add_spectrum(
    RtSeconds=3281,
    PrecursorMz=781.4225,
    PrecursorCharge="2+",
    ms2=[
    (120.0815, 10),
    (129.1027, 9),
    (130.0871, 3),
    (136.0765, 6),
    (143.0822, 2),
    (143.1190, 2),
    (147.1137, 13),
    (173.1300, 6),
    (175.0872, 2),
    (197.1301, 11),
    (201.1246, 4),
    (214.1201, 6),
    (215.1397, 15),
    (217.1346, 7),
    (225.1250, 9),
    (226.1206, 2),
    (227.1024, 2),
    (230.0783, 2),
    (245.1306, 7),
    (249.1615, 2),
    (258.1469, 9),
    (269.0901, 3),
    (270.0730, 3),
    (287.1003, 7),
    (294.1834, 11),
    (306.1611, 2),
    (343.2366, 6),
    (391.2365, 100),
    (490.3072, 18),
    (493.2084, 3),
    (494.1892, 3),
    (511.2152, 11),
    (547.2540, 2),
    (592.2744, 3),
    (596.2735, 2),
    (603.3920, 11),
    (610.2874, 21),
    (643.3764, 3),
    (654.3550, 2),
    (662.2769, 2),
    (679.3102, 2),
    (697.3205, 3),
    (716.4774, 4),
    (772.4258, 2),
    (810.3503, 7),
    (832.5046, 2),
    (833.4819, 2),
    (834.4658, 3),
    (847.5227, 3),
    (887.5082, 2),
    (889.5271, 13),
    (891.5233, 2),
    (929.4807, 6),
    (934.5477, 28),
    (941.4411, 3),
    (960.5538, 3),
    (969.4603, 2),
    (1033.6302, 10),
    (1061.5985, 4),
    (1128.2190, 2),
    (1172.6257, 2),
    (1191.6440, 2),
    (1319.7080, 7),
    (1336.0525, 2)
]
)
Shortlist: {"ELGDNVSMILVPFK": "confident"}
Mods: none | Matched intensity: 72% | Bonds covered: 10 of 13 | Species: Homo sapiens | Stretches of unproven order: E1-L2, G3-N5
Matched peaks:
imm(F) 120.0815
y1-H2O 129.1027
y1-NH3 130.0871
y1 147.1137
int(VP) 197.1301
int(NV) 214.1201
a2 215.1397
int(PF-CO) 217.1346
b2-H2O 225.1250
int(DN) 230.0783
int(PF) 245.1306
int(GDN) 287.1003
y2 294.1834
y3 391.2365
y4 490.3072
b5-H2O 511.2152
y5 603.3920
b6-H2O 610.2874
b7-H2O 697.3205
y6 716.4774
parent-H2O++ 772.4258
y7 847.5227
y8 934.5477
b9-H2O 941.4411
y9 1033.6302
y12 1319.7080

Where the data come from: This sample is of Homo sapiens origin. Proteolysis was carried out with trypsin. Fragmentation used: HCD.